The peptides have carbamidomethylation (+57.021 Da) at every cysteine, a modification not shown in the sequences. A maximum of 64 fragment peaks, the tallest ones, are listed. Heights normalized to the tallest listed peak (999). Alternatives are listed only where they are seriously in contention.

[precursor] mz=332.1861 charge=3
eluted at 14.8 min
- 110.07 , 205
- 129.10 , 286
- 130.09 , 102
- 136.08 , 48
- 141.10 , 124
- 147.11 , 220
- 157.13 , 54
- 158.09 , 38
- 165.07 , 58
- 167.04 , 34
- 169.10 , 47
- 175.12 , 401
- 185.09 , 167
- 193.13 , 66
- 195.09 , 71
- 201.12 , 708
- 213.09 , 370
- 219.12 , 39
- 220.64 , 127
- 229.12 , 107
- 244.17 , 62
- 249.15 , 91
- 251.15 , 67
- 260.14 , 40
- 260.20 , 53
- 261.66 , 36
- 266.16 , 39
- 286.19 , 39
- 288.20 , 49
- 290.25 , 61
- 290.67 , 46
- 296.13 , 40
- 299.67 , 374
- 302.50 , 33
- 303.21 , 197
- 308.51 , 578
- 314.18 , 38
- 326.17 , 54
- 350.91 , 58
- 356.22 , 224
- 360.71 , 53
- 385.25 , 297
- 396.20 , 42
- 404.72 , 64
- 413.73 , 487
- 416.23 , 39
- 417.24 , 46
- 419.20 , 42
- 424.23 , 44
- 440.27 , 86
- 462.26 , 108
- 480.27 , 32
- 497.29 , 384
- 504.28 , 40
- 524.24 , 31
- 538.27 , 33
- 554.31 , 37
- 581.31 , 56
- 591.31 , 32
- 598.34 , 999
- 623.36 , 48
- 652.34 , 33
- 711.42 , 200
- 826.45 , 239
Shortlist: {"APDITGHKR": "99%"}
Modifications: none; Chemical formula: C42H71N15O13; Calculated monoisotopic mass: 993.5356 Da; Bonds covered: 8 of 8; Protein match: Neuroplastin (NPTN, Q9Y639); Location: 237-245; Species: Homo sapiens; Neutral mass: 993.536 Da; Order not shown by the fragments: none
What each peak is: 598.34 -> y5, 201.12 -> int. DI-CO, 308.51 -> y8^3, 413.73 -> y7^2, 175.12 -> y1, 497.29 -> y4, 299.67 -> y5^2, 213.09 -> int. PD, 826.45 -> y7, 356.22 -> y6^2, 110.07 -> imm(H), 711.42 -> y6, 303.21 -> y2, 185.09 -> int. PD-CO, 220.64 -> y3^2, 141.10 -> a2, 462.26 -> y8^2, 229.12 -> int. DI, 249.15 -> y4^2, 440.27 -> y3, 195.09 -> int. GH, 404.72 -> y7-H2O^2, 581.31 -> y5-NH3, 326.17 -> int. PDI, 169.10 -> b2, 290.67 -> y5-H2O^2, 424.23 -> int. TGHK, 296.13 -> int. TGH, 286.19 -> y2-NH3, 266.16 -> int. HK, 158.09 -> y1-NH3, 480.27 -> y4-NH3

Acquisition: The biological source of the sample is Homo sapiens. Sample conditions: clinical group: histologically normal; time: adult; material: frontal cortex; extract: basic reversed-phase peptide fractionation; method: basic reversed-phase fractionation, LTQ Orbitrap Elite; fraction: 10. Fragmentation was done with HCD.